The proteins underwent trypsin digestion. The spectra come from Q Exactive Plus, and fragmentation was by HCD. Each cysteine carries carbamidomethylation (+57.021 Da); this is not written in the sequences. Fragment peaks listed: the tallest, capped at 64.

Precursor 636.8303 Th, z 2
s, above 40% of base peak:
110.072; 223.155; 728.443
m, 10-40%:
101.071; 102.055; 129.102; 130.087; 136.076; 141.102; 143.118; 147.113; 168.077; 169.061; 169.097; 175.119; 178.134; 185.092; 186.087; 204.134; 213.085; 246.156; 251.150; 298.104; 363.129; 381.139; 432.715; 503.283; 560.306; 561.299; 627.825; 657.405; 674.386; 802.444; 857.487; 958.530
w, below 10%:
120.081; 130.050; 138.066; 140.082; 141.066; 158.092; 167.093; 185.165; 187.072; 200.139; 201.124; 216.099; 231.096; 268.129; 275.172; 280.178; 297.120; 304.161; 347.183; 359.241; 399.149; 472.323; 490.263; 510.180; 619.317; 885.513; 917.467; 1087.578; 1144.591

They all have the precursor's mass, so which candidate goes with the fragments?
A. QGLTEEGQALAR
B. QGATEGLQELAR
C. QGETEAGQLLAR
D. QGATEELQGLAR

(C)

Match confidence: confident
Fragment assignments: 728.443 [y7]; 175.119 [y1]; 657.405 [y6]; 627.825 [parent-H2O²⁺]; 958.530 [y9]; 857.487 [y8]; 101.071 [a1]; 168.077 [b2-H2O]; 102.055 [E immonium]; 186.087 [b2]; 246.156 [y2]; 169.061 [b2-NH3]; 298.104 [b3-NH3]; 1144.591 [y11]; 1087.578 [y10]; 472.323 [y4]; 158.092 [a2]; 359.241 [y3]; 297.120 [b3-H2O]; 399.149 [b4-NH3]